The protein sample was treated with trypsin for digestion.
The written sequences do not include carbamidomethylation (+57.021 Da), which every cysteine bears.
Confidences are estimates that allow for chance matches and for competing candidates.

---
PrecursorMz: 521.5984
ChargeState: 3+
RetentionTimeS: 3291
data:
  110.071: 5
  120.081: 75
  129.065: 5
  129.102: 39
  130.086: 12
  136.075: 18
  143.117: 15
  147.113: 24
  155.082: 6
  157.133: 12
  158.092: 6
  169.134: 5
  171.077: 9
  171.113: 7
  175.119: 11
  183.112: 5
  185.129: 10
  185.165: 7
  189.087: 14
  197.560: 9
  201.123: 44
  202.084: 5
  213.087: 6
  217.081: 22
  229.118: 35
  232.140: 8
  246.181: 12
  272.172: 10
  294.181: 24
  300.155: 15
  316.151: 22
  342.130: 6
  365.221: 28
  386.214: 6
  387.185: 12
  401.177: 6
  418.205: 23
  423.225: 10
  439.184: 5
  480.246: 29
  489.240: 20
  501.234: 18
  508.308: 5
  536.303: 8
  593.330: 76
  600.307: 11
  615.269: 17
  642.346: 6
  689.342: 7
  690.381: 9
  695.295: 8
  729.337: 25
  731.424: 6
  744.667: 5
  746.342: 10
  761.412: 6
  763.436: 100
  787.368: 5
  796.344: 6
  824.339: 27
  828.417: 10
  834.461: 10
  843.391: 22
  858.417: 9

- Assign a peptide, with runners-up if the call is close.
  TDVANNNAGIIDAFK
Match confidence: near certain
Alternatives: nothing close

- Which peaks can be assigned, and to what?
  y1 147.113
y2 294.181
y3 365.221
y3++ 183.112
y4 480.246
y5 593.330
y7 763.436
y8 834.461
b2 217.081
b3 316.151
b4 387.185
b5 501.234
b6 615.269
y1-H2O 129.102
y1-NH3 130.086
a2 189.087
int. AG 129.065
int. VA-CO 143.117
int. VA 171.113
int. ID-CO 201.123
int. ID 229.118
int. IDA 300.155
immonium F 120.081

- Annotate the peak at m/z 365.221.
  Peak at m/z 365.221, assigned y3: the last 3 residues (AFK), charge 1+.

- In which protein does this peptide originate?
  FAD-binding PCMH-type domain-containing protein (SMACR_03171, A0A8S9A6Z9), residues 545 to 559.

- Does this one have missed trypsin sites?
  There are none.